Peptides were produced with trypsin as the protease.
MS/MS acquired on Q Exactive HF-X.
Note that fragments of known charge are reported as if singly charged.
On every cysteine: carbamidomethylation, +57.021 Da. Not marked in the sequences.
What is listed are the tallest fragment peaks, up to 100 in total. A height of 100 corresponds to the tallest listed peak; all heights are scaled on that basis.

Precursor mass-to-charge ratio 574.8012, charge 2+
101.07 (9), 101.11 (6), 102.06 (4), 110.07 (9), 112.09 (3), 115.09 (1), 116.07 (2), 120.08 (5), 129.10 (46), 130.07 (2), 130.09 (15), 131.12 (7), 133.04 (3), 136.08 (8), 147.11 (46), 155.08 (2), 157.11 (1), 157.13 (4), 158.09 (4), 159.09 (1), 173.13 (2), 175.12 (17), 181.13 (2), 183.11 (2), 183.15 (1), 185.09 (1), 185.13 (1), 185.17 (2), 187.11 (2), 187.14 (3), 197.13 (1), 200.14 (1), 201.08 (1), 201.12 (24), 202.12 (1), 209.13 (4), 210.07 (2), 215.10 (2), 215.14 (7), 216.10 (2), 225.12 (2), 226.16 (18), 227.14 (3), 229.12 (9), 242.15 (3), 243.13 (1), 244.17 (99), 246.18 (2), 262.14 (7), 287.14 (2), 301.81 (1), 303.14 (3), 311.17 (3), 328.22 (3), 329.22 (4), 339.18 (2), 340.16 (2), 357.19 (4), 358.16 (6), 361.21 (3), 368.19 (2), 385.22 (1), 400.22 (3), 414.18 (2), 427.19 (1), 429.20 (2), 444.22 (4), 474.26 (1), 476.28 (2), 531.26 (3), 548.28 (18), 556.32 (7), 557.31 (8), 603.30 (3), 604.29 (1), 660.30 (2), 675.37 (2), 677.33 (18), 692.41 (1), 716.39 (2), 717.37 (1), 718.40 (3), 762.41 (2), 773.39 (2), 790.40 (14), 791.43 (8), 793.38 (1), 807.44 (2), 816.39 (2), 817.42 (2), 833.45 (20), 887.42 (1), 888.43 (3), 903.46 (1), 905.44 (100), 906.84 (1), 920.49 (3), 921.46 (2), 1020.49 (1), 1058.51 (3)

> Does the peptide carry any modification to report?
No modifications to list.

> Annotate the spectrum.
y1 147.11
y2 244.17
y7 920.49
b2 229.12
b3 358.16
b5 677.33
b6 790.40
b7 905.44
y1-H2O 129.10
y1-NH3 130.09
y2-NH3 227.14
y7-NH3 903.46
b5-NH3 660.30
b6-NH3 773.39
b7-H2O 887.42
b7-H2O++ 444.22
a2 201.12
a6 762.41
internal LE-CO 215.14
internal LE-H2O 225.12
internal LE 243.13
internal RLD 385.22
internal YRLD 548.28
Imm-K 101.11
Imm-E 102.06
Imm-R-NH3 112.09
Imm-Y 136.08

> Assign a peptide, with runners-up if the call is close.
- DLEYRLDPK - near certain, 98%